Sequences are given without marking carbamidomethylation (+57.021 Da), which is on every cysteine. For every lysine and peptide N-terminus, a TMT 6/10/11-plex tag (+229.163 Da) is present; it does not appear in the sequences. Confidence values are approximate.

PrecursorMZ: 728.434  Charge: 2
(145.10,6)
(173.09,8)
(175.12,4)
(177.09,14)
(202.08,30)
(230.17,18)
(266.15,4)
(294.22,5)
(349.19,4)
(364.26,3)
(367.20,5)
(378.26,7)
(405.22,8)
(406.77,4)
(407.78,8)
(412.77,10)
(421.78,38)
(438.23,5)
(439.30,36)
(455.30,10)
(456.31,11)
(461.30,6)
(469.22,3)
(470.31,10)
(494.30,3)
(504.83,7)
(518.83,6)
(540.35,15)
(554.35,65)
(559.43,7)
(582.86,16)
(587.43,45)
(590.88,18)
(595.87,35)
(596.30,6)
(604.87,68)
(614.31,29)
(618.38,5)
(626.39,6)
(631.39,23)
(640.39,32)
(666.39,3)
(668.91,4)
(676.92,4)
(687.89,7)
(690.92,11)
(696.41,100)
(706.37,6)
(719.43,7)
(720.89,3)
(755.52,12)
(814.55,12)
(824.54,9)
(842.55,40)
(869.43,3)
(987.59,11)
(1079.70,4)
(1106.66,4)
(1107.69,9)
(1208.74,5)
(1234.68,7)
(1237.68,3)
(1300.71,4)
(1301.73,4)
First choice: KPASPPATATG
Match probability: 99%
Other candidates: none
Elemental formula: C59[13C]8H112N14[15N]2O19
Calculated mass: 1454.8499 Da
Share of listed intensity explained: 55%
Backbone bonds with an ion: 9 of 10
Measured neutral mass: 1454.853 Da
Specificity: one end was not made by the enzyme
Order not shown by the fragments: P2-A3
Annotation:
145.10,internal-AT-CO
173.09,internal-AT
177.09,y2
230.17,tag ion
266.15,internal-PPA
367.20,internal-PPAT
438.23,internal-PPATA
461.30,b5-H2O^2
470.31,b5^2
518.83,b6^2
554.35,b7^2
559.43,a1
587.43,b1
595.87,b8-H2O^2
596.30,y7-H2O
604.87,b8^2
614.31,y7
631.39,b9-H2O^2
640.39,b9^2
690.92,b10^2
719.43,parent-H2O^2
755.52,b3
814.55,a4
824.54,b4-H2O
842.55,b4
869.43,y10
1079.70,a7
1107.69,b7
1208.74,b8

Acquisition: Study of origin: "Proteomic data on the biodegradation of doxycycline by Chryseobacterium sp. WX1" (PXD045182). Species sampled: Chryseobacterium sp. P567. Sample details: strain: WX1; material: cells; time: 24 h; medium: doxycycline degradation medium. The digest was prepared with trypsin. Data were collected with HCD fragmentation on Orbitrap Exploris 480.